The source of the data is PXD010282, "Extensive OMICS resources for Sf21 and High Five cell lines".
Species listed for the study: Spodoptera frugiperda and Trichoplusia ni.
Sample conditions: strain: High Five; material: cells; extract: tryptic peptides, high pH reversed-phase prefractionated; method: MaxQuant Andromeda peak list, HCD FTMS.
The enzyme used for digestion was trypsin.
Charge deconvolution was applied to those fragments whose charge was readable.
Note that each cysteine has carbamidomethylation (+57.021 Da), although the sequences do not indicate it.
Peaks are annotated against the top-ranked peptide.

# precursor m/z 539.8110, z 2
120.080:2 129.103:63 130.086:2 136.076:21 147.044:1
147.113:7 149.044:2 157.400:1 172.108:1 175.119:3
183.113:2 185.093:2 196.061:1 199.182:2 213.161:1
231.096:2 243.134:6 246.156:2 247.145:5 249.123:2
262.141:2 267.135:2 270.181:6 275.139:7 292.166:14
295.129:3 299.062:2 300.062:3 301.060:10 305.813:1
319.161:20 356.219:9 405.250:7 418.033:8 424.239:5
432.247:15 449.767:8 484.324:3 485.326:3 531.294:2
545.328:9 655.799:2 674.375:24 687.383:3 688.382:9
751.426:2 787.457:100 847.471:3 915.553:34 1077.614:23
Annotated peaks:
ion	m/z
y1-H2O	129.103
y1-NH3	130.086
immonium Y	136.076
y1	147.113
int. LE	243.134
y2	262.141
b2-NH3	275.139
b2	292.166
y3	319.161
int. LEI	356.219
b3	405.250
y4	432.247
y8-NH3++	449.767
precursor-NH3++	531.294
y5	545.328
y6	674.375
y7	787.457
y8	915.553
Proposed sequence: YKLEIIGDK
Confidence: 99%
Molecular formula: C50H83N11O15
Calculated monoisotopic mass: 1077.6070 Da
Residues the ladder does not order: none